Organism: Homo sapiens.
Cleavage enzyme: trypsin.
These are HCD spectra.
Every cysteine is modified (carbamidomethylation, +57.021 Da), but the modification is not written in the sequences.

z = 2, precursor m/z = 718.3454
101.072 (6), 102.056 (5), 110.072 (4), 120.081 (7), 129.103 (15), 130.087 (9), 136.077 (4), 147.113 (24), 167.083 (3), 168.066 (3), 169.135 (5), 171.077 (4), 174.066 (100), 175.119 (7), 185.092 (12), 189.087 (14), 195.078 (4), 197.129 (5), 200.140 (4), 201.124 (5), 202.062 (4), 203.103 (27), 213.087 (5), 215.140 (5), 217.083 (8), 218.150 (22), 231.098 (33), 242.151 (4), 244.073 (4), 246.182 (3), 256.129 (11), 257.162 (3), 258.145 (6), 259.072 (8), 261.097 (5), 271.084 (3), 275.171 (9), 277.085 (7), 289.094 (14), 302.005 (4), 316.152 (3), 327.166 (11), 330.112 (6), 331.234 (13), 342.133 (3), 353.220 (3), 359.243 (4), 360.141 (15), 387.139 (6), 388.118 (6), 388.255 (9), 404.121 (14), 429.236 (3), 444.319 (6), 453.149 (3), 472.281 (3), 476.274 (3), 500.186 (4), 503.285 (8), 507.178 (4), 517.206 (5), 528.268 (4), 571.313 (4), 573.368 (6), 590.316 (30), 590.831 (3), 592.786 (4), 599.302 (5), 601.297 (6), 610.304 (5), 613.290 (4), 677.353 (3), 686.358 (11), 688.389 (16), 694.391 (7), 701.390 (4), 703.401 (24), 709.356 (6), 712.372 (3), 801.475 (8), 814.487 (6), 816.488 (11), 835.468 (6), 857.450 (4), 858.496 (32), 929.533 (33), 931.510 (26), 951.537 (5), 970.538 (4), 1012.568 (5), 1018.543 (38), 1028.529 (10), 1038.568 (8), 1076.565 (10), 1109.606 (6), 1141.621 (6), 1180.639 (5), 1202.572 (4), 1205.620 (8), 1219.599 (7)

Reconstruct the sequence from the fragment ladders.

A neutral mass of 1434.676 Da follows from the precursor at m/z 718.3454 with charge 2+.

Beginning at water plus a proton (19.018), read the y ions from the C-terminus:
y1 147.113: +128.095 = K
y2 218.150: +71.037 = A
y3 331.234: +113.084 = L/I
y4 444.319: +113.085 = L/I
y5 573.368: +129.049 = E
y6 688.389: +115.021 = D
y7 801.475: +113.086 = L/I
y8 858.496: +57.021 = G
y9 929.533: +71.037 = A
y10 1076.565: +147.032 = M(+15.99)
y11 1205.620: +129.055 = E
Delta mass, final y ion to intact peptide (MH+): 230.06 = a mass that would fit D + D

b ladder (N-terminus first), start = proton (1.007):
b2 231.098: +230.091 = tentatively E + T, or M + V, order unknown
b3 360.141: +129.043 = E
b4 507.178: +147.037 = M(+15.99)

Result: (230.091 Da)EM(+15.99)AGLDELLAK, incomplete where a mass is shown. Each L may be isoleucine.

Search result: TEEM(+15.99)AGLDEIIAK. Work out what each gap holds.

Gap 230.091 -> TE (230.090)
Its calculated mass is 1434.691 Da, and the precursor gives 1434.676.

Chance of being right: 0.90
Fragment ions: 147.113 y1 | 218.150 y2 | 331.234 y3 | 444.319 y4 | 573.368 y5 | 688.389 y6 | 801.475 y7 | 858.496 y8 | 929.533 y9 | 1076.565 y10 | 1205.620 y11 | 231.098 b2 | 360.141 b3 | 507.178 b4 | 129.103 y1-H2O | 130.087 y1-NH3 | 200.140 y2-H2O | 201.124 y2-NH3 | 1012.568 y10-CH4SO | 213.087 b2-H2O | 342.133 b3-H2O | 203.103 a2 | 686.358 precursor-CH4SO(2+) | 709.356 precursor-H2O(2+) | 242.151 int. AGL | 102.056 Imm-E